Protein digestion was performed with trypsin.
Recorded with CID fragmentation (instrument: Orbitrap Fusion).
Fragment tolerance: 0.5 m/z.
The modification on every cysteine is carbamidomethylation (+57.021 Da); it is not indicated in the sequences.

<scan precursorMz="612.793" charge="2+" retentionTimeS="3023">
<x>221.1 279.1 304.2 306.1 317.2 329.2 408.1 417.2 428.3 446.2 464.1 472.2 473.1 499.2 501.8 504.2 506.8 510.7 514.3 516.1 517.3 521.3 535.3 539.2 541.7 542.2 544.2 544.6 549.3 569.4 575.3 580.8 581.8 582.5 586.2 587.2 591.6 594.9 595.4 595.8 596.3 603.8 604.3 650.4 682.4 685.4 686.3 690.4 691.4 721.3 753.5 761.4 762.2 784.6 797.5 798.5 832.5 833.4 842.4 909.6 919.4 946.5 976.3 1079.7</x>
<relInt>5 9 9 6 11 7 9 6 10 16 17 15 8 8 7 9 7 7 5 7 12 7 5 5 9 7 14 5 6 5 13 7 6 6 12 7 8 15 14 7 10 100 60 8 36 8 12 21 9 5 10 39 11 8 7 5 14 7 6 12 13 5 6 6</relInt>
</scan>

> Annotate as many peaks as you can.
304.2 y2
306.1 b3
417.2 y3
446.2 b5-H2O
464.1 b5
504.2 y4
517.3 b6-H2O
535.3 b6
575.3 y5
603.8 parent-H2O++
650.4 b7
690.4 y6
691.4 y6 M+1
721.3 b8
761.4 y7
832.5 y8
833.4 y8 M+1
919.4 y9

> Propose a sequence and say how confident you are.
{"FGTSAADASLER": 0.99}